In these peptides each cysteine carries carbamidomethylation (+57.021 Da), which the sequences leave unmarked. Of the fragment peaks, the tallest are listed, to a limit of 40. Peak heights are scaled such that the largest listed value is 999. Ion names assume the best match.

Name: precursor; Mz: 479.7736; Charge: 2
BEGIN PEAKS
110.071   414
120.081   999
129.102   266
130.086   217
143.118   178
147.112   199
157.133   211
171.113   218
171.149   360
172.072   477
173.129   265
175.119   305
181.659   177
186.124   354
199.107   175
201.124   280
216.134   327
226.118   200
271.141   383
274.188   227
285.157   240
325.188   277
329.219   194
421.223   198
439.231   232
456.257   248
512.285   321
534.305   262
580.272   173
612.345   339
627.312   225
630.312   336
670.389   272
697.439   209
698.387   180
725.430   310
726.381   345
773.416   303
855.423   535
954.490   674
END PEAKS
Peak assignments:
y1: 175.119
y4: 456.257
y6: 698.387
y4-NH3: 439.231
immonium F: 120.081
Match: IFEIPSPR [90%]
Modifications: none | Elemental formula: C45H71N11O12 | Precursor error: +4.5 ppm | Matched intensity: 16% | Bond coverage: 3 of 7 | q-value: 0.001 | Neutral mass: 957.533 Da
Looks chimeric with: LGNVVVEVDHLDK, 3+, precursor 479.60. Ions: y1 147.112, b2 171.113, b3 285.157, y4 512.285, y5 627.312, y6 726.381, y7 855.423, y8 954.490

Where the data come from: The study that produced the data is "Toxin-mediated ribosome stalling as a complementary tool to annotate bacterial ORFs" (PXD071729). The sample comes from Mycobacterium tuberculosis H37Rv. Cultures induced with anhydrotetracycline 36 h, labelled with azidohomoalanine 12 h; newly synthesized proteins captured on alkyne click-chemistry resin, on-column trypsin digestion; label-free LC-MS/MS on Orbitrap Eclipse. Proteolysis: trypsin. The experiment used Orbitrap Eclipse as its mass spectrometer.